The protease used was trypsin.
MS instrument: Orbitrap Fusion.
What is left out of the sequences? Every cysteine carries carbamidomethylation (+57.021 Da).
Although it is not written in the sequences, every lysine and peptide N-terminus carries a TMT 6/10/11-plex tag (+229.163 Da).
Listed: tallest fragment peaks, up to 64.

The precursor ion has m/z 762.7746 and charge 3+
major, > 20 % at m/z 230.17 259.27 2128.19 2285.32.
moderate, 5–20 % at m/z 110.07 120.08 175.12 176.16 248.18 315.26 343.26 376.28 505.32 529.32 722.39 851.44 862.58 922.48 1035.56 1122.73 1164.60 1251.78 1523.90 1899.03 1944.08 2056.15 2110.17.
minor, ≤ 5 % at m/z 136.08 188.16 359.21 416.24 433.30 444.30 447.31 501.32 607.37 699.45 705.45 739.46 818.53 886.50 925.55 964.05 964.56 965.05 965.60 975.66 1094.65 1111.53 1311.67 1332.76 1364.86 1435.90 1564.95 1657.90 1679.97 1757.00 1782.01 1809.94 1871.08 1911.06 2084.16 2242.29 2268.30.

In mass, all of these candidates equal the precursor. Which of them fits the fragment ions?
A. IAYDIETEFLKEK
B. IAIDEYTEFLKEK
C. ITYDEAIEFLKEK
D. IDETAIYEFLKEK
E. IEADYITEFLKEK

Answer: C
Matching the b and y ions to the spectrum gives 13 for A, 13 for B, 22 for C, 13 for D and 13 for E.

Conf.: confident
Labelled peaks: 120.08: immonium F, 136.08: immonium Y, 230.17: whole tag, 315.26: a1, 343.26: b1, 376.28: y1, 444.30: b2, 505.32: y2, 607.37: b3, 722.39: b4, 851.44: b5, 862.58: y3, 922.48: b6, 975.66: y4, 1035.56: b7, 1122.73: y5, 1164.60: b8, 1251.78: y6, 1311.67: b9, 1364.86: y7, 1435.90: y8, 1564.95: y9, 1679.97: y10, 1782.01: b11, 1911.06: b12, 1944.08: y12